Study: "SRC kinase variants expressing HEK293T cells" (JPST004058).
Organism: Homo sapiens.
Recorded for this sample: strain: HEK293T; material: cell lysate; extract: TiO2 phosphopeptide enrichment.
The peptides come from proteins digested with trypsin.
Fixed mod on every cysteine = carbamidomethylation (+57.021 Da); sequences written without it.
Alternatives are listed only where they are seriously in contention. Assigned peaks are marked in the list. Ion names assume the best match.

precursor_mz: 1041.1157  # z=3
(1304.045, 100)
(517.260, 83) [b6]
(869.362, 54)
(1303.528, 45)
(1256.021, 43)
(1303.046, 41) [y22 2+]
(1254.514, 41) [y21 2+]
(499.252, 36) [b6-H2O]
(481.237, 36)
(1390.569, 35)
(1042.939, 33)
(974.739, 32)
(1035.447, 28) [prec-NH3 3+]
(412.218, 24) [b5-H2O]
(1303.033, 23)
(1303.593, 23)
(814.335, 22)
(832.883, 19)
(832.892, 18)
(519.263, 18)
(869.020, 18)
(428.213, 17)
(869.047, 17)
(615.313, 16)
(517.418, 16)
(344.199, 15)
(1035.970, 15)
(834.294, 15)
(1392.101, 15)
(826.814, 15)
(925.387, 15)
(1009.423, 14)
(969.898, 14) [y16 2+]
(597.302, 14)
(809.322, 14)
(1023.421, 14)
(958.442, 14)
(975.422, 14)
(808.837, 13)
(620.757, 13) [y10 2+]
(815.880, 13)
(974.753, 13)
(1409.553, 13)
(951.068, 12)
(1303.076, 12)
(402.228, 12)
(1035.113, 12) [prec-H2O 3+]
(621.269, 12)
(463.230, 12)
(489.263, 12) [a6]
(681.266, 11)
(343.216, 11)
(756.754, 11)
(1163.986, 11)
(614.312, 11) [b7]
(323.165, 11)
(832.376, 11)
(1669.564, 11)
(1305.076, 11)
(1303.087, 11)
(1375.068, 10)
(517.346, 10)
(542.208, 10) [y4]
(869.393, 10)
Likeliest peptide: SLAASSPPPCSQPSQCPEEKPQESS[Phospho]PMK
How sure: 55%
Other contenders: SLAASSPPPCSQPSQCPEEKPQES[Phospho]SPMK (prob. 5%)
Too few site-determining ions to place the modification firmly.
Observed mass: 3120.325 Da